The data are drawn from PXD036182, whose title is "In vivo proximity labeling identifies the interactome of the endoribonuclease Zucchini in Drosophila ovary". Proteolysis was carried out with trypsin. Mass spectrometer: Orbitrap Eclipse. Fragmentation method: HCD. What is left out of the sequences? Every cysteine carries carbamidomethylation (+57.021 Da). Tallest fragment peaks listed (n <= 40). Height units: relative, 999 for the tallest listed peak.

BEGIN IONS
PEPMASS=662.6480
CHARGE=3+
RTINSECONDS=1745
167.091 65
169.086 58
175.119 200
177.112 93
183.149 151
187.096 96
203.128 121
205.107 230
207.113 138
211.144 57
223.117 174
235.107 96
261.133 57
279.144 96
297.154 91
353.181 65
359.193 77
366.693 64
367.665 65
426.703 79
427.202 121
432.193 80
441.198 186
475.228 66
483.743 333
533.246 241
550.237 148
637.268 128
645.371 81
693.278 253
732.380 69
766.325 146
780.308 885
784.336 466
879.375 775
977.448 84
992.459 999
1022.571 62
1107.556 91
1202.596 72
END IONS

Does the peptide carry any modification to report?
The answer is no.

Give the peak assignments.
992.46 (y8), 780.31 (y6), 879.38 (y7), 784.34 (b7), 693.28 (y5), 533.25 (y4), 175.12 (y1), 441.20 (b8(2+)), 183.15 (int. PI-28), 550.24 (int. PNHSN), 766.33 (b7-18), 207.11 (a2), 235.11 (b2), 1107.56 (b10), 977.45 (b9-17), 432.19 (b8-18(2+)), 1202.60 (y10), 211.14 (int. PI)

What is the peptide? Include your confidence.
FSPNHSNPIIVSCGWDR
Confidence: 99%
Other contenders: -

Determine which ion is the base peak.
m/z 992.459 is y8: the last 8 residues (IVSCGWDR), charge 1+.

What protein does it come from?
Small ribosomal subunit protein RACK1 (Rack1, O18640), residues 157 to 173.

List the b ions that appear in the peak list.
b2, b7, b8 and b10.